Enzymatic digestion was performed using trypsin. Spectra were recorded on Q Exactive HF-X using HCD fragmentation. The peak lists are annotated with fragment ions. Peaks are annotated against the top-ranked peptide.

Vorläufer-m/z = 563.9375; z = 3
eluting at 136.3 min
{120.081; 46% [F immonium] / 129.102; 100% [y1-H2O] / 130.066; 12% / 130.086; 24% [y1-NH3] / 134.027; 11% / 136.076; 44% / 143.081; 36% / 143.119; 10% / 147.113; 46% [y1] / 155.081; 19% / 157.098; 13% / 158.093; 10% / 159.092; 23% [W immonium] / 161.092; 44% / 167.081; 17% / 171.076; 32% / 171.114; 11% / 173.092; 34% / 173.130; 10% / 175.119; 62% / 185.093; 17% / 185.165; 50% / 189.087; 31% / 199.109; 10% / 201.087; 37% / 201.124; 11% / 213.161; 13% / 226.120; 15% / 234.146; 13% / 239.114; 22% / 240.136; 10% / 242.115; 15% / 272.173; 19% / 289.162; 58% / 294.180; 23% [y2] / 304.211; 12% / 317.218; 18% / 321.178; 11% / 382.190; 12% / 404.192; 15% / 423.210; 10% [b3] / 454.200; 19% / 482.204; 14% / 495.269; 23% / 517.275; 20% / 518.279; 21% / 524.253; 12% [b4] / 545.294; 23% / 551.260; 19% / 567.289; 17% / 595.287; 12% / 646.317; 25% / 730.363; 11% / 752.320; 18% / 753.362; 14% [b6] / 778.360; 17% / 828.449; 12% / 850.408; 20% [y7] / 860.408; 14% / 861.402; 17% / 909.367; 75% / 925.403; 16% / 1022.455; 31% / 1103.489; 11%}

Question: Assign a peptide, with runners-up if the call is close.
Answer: REHTTQSPWASDFK
Confidence in the match: 99%
Close rivals: none close

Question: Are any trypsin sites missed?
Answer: 1 in total, after R1.

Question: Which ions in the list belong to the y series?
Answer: y1, y2 and y7.

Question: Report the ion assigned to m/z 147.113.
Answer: The ion y1 accounts for m/z 147.113: the last residue (K), charge 1+.